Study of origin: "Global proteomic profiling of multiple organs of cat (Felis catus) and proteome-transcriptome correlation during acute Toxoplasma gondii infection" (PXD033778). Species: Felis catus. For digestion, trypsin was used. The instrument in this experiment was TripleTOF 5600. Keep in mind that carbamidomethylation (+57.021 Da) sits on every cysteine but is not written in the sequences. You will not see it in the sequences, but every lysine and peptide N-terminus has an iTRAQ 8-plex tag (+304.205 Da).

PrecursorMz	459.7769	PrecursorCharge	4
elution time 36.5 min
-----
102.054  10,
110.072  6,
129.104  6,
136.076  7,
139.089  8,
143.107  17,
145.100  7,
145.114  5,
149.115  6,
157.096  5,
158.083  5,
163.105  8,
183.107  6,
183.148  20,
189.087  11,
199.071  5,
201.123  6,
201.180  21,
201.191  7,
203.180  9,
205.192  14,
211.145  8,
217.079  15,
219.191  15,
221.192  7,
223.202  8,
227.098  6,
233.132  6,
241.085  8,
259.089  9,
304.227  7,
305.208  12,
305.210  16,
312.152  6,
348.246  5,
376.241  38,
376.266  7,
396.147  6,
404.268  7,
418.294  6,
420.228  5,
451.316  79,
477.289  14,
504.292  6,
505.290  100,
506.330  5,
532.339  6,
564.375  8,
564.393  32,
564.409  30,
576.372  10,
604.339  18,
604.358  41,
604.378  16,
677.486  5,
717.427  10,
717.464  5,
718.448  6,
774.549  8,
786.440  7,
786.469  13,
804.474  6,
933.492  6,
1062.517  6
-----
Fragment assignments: 451.316 [y1], 677.486 [y3], 505.290 [b2], 604.358 [b3], 804.474 [b5], 786.469 [b5-H2O], 477.289 [a2], 102.054 [imm E], 305.210 [whole tag]
Assignment: AEVLSEEPILK
Posterior probability: 0.99
Mods: only the fixed ones
Molecular formula: C69[13C]14H142N18[15N]2O25
Monoisotopic mass: 1835.0865 Da
Precursor error: -4.4 ppm
Matched intensity: 35%
Bonds covered: 5 of 10
Measured neutral mass: 1835.078 Da
Order taken from the database: A1-E2, L4-S5, E6-P8